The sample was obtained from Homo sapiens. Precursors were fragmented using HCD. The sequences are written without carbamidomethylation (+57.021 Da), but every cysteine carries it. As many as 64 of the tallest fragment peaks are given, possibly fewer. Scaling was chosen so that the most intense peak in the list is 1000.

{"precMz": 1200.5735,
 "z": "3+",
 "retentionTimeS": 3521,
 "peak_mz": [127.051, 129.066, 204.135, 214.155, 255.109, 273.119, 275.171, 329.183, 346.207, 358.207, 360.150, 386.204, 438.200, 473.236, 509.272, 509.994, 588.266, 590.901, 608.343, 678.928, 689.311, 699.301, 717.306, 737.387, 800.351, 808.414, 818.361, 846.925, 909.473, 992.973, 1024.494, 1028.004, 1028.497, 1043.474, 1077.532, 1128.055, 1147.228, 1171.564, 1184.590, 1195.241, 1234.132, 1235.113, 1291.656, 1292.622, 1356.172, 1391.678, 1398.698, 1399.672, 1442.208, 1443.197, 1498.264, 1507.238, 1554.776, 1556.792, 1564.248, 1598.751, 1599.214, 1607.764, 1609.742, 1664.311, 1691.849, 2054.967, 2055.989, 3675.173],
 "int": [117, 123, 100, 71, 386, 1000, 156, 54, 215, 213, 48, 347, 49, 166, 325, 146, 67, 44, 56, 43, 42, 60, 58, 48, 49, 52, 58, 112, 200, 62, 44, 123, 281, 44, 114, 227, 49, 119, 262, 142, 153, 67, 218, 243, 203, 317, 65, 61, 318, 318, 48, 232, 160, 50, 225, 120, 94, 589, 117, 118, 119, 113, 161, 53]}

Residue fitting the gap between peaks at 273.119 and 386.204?
Between the peaks lies a gap of 113.085, matching leucine or isoleucine (L/I), for which the residue mass is 113.084.

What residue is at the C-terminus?
Lysine (K)

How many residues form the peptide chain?
Peptide length = 34 residues.

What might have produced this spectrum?
GSQISDETAEDVLTVAYEHGVNLFDTAEVYAAGK (almost certain, 99%)

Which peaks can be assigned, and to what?
b2-H2O+ at 127.051, int(AG) at 129.066, y2+ at 204.135, b3-H2O+ at 255.109, b3+ at 273.119, y3+ at 275.171, y4-NH3+ at 329.183, y4+ at 346.207, a4+ at 358.207, b4+ at 386.204, b5+ at 473.236, y5+ at 509.272, b6+ at 588.266, y6+ at 608.343, a7+ at 689.311, b7-H2O+ at 699.301, b7+ at 717.306, y7+ at 737.387, b8-H2O+ at 800.351, y8+ at 808.414, b8+ at 818.361, y9+ at 909.473, y10+ at 1024.494, y19++ at 1028.004, b20-NH3++ at 1043.474, y20++ at 1077.532, y21++ at 1128.055, y11+ at 1171.564, y22++ at 1184.590, y23++ at 1234.132, y24++ at 1291.656, y25++ at 1356.172, y26++ at 1391.678, y13+ at 1398.698, y27++ at 1442.208, y15+ at 1554.776, y29++ at 1564.248, b16-H2O+ at 1598.751, y30++ at 1607.764, y31++ at 1664.311, y16+ at 1691.849, y19+ at 2054.967